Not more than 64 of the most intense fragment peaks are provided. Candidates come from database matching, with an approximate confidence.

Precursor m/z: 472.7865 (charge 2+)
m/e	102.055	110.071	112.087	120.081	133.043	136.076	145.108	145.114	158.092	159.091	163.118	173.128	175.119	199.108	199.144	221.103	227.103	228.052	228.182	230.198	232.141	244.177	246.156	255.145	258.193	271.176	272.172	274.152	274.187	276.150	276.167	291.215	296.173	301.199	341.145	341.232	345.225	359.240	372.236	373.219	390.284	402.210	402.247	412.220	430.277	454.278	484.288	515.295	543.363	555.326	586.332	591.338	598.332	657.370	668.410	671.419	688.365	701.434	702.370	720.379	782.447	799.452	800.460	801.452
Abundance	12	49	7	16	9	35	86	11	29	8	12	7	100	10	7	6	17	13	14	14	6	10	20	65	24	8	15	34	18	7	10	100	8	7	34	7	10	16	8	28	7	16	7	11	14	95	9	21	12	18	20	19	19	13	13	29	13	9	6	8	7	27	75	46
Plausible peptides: {"[iTRAQ4plex]-EQLAALR": "99%"}
Bonds covered: 6 of 6
Source protein: ATPase inhibitor, mitochondrial (Atp5if1, O35143)
Stretches of unproven order: none
What each peak is: 175.119 y1 | 145.108 intact tag | 274.152 b1 | 158.092 y1-17 | 671.419 y6 | 515.295 b3 | 246.156 a1 | 586.332 b4 | 402.210 b2 | 359.240 y3 | 430.277 y4 | 657.370 b5 | 543.363 y5 | 102.055 imm. E | 271.176 y2-17 | 341.232 y3-18 | 112.087 imm. R-17

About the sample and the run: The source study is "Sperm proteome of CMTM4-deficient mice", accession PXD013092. Taxon: Mus musculus. Sample details: material: sperm; itraq mix: Cmtm4 knockout and wild type. Cleavage enzyme: trypsin. Measured on Q Exactive.